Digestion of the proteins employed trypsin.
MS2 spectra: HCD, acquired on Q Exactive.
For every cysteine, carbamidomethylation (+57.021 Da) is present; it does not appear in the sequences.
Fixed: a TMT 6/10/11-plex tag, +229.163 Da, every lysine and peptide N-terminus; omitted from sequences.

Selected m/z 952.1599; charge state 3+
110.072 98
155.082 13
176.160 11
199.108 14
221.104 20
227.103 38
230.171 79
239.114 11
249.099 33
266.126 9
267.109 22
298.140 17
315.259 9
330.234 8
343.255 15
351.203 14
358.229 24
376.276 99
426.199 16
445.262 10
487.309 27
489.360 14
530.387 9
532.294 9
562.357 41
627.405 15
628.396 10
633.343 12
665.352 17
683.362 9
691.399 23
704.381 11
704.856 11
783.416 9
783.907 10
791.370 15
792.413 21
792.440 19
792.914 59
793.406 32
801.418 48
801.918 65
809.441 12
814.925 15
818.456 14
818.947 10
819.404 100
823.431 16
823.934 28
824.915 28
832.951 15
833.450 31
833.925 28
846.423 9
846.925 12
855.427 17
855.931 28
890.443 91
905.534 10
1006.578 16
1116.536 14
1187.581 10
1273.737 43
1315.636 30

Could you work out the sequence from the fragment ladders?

The precursor sits at m/z 952.1599 with charge 3+, so the neutral mass is 2853.458 Da.

y series, read from the C-terminus, starting from water plus a proton (19.018):
y1 376.276: +357.258 = K(+229.16)
y2 562.357: +186.081 = W
y3 691.399: +129.042 = E
y4 792.440: +101.041 = T
y5 905.534: +113.094 = L/I
y6 1006.578: +101.044 = T
y(n) 1273.737: +267.159 = a gap that this step does not resolve
From the end of the y ladder to the whole peptide (MH+): 1580.73 = a gap that this step does not resolve

The b-ion series, read from the N-terminus, with a start of 1.007 (one proton):
b1 358.229: +357.222 = Q with the terminal +229.16
b2 445.262: +87.033 = S
b3 532.294: +87.032 = S
b4 633.343: +101.049 = T
b5 704.381: +71.038 = A
b6 819.404: +115.023 = D
b7 890.443: +71.039 = A
b9 1116.536: +226.093 = possibly E + P (order not shown)
b10 1187.581: +71.045 = A
b11 1315.636: +128.055 = Q

Across the two ladders, b 1315.636 to the complement of y 1273.737: 266.10 = possibly E + H (order not shown)

Result: QSSTADA[226.093 Da]AQ[266.10 Da][267.159 Da]TLTEWK, incomplete where a mass is shown. Any L could be I.

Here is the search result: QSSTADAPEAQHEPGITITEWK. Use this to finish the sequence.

Gap 226.093 -> PE (226.095)
Gap 266.10 -> HE (266.102)
Gap 267.159 -> PGI (267.158)
Its calculated mass is 2853.455 Da, and the precursor gives 2853.458.

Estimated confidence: 99%
Peak identities: {"b6": 819.404, "y1": 376.276, "imm H": 110.072, "b7": 890.443, "whole tag": 230.171, "y9": 1273.737, "y2": 562.357, "int. PE": 227.103, "int. HE-H2O": 249.099, "b11": 1315.636, "b1": 358.229, "y3": 691.399, "int. HE": 267.109, "y4": 792.440, "int. APE": 298.140, "y6": 1006.578, "int. PEAQ": 426.199, "b13++": 791.370, "b9": 1116.536, "int. PE-CO": 199.108, "int. PG": 155.082, "b4": 633.343, "b5": 704.381, "int. HE-CO": 239.114, "b10": 1187.581, "y5": 905.534, "b2": 445.262, "b3": 532.294, "int. QH": 266.126, "a1": 330.234}